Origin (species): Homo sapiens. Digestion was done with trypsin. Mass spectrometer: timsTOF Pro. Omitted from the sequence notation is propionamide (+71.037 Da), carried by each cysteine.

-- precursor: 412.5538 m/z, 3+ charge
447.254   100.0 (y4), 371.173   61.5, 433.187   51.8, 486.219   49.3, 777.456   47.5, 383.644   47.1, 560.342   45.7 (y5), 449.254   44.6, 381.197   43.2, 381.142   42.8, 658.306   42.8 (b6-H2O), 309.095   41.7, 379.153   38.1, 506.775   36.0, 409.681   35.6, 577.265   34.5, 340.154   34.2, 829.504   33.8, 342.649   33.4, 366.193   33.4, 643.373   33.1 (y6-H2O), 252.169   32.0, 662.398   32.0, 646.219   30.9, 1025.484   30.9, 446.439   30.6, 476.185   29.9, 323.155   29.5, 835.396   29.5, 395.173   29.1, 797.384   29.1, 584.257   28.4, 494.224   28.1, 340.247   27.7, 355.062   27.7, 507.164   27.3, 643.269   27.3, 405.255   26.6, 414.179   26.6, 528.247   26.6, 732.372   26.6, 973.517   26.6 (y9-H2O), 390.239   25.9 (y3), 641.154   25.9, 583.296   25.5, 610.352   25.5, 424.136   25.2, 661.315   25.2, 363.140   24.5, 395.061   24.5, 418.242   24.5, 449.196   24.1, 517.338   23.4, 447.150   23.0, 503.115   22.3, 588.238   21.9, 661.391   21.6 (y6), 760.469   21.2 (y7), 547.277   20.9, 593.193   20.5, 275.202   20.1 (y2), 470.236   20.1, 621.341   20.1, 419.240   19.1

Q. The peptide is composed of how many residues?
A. Residue count: 11.

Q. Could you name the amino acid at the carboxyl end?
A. It is lysine (K).

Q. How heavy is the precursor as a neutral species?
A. The expression (m/z − 1.00728) × 3 evaluates to 1234.640 Da.

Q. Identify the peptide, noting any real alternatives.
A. PFGCVTLGDKK
Reliability: almost certain

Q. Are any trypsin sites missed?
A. Total missed: 1 (after K10).

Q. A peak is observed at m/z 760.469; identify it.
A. The ion at m/z 760.469 is y7, corresponding to the last 7 residues (VTLGDKK), charge 1+.

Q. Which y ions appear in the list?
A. y2, y3, y4, y5, y6 and y7.